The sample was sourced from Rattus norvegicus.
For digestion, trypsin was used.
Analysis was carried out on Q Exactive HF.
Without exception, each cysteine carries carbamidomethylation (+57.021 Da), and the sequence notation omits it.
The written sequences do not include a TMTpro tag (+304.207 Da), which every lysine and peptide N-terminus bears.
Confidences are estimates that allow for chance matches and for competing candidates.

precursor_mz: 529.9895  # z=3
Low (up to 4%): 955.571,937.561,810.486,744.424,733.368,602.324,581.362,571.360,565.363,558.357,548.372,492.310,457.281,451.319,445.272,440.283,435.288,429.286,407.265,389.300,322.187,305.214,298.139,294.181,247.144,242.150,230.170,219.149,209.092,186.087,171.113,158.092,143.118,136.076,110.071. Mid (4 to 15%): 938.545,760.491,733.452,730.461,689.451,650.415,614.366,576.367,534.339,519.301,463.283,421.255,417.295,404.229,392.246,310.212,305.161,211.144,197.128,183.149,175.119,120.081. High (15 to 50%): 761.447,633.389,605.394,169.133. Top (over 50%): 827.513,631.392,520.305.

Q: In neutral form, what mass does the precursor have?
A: (m/z − 1.00728) × 3 = 1586.947 Da.

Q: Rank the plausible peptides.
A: SAGLQPVPIVFR
P(correct): 99%

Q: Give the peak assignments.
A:
* 120.081 = F immonium
* 143.118 = internal-GL-CO
* 158.092 = y1-NH3
* 169.133 = internal-PV-CO
* 171.113 = internal-GL
* 175.119 = y1
* 183.149 = internal-PI-CO
* 197.128 = internal-PV
* 211.144 = internal-PI
* 219.149 = internal-VF-CO
* 242.150 = internal-LQ
* 247.144 = internal-VF
* 294.181 = internal-PVP
* 305.161 = y2-NH3
* 305.214 = whole tag
* 310.212 = internal-VPI
* 322.187 = y2
* 392.246 = b1
* 404.229 = y3-NH3
* 407.265 = internal-PVPI
* 421.255 = y3
* 435.288 = a2
* 445.272 = b2-H2O
* 457.281 = internal-PIVF
* 463.283 = b2
* 492.310 = a3
* 520.305 = b3
* 534.339 = y4
* 605.394 = a4
* 614.366 = y5-NH3
* 631.392 = y5
* 633.389 = b4
* 730.461 = y6
* 733.452 = a5
* 744.424 = b5-NH3
* 761.447 = b5
* 810.486 = y7-NH3
* 827.513 = y7
* 938.545 = y8-NH3
* 955.571 = y8